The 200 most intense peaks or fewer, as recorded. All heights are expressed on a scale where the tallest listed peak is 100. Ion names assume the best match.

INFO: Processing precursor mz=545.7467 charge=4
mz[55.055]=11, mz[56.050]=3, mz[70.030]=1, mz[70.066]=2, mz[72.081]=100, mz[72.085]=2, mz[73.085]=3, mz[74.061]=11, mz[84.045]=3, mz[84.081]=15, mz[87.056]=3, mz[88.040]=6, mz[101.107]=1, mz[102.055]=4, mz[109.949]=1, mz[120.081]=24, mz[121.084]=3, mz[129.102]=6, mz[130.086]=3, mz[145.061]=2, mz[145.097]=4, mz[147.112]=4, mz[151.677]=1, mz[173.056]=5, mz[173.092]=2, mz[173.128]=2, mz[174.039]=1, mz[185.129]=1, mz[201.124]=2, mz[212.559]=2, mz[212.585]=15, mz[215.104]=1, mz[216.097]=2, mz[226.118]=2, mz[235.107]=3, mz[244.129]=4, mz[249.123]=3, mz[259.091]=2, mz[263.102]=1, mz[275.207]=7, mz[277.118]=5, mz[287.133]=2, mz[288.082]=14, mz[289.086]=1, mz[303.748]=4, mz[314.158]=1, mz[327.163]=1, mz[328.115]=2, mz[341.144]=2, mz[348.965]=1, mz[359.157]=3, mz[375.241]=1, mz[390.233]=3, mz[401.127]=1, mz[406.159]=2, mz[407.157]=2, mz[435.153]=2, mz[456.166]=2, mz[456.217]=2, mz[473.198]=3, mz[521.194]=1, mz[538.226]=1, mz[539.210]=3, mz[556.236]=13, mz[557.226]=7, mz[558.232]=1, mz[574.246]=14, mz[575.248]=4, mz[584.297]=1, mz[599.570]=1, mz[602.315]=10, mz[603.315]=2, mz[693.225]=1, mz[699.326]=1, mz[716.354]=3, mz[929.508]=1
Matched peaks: 147.112 [y1], 74.061 [y1++], 275.207 [y2], 390.233 [y3], 602.315 [y5], 716.354 [y6], 244.129 [b2], 359.157 [b3], 473.198 [b4], 574.246 [b5], 129.102 [y1-H2O], 130.086 [y1-NH3], 584.297 [y5-H2O], 699.326 [y6-NH3], 226.118 [b2-H2O], 341.144 [b3-H2O], 456.166 [b4-NH3], 556.236 [b5-H2O], 557.226 [b5-NH3], 101.107 [a1], 145.061 [int(DG-CO)], 173.056 [int(DG)], 173.128 [int(TV-CO)], 201.124 [int(TV)], 215.104 [int(VD)], 216.097 [int(NT)], 235.107 [int(DF-CO)], 249.123 [int(FE-CO)], 259.091 [int(EE)], 263.102 [int(DF)], 277.118 [int(FE)], 288.082 [int(DGD)], 328.115 [int(PDD)], 406.159 [int(FEE)], 435.153 [int(DGDF)], 70.066 [imm P], 72.081 [imm V], 84.045 [imm E-H2O], 84.081 [imm K-NH3], 87.056 [imm N], 88.040 [imm D], 102.055 [imm E], 120.081 [imm F], 73.085 [imm V 13C], 121.084 [imm F 13C], 289.086 [int(DGD) 13C], 558.232 [b5-NH3 13C], 575.248 [b5 13C], 603.315 [y5 13C]
Suggested sequence: KDDNTVDGDFEEVNPDDKK
Match probability: 99%
PTMs: none
Molecular formula: C90H138N24O39
Monoisotopic mass: 2178.9553 Da
Precursor mass error: +1.1 ppm
Bond coverage: 9 of 18
Protein's organism: Fructobacillus tropaeoli
Stretches of unproven order: K1-D2, V6-V13, P15-D16

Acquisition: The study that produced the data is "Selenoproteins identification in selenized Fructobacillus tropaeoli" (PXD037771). Source species: Fructobacillus tropaeoli. The study examines how the lactic acid bacterium Fructobacillus tropaeoli CRL 2034 makes selenoproteins. Cells were grown with 0 or 5 ppm selenium, and their cell-free extracts were separated by size-exclusion chromatography with selenium detection by ICP-MS. The main selenium peak was then digested and analysed by shotgun proteomics. Sample conditions: strain: CRL 2034; material: cell-free extract; medium: MRSf; time: 24 h growth; extract: size-exclusion chromatography selenium peak fraction, trypsin digest. Digested with trypsin. How were the spectra acquired? On Q Exactive HF, using HCD.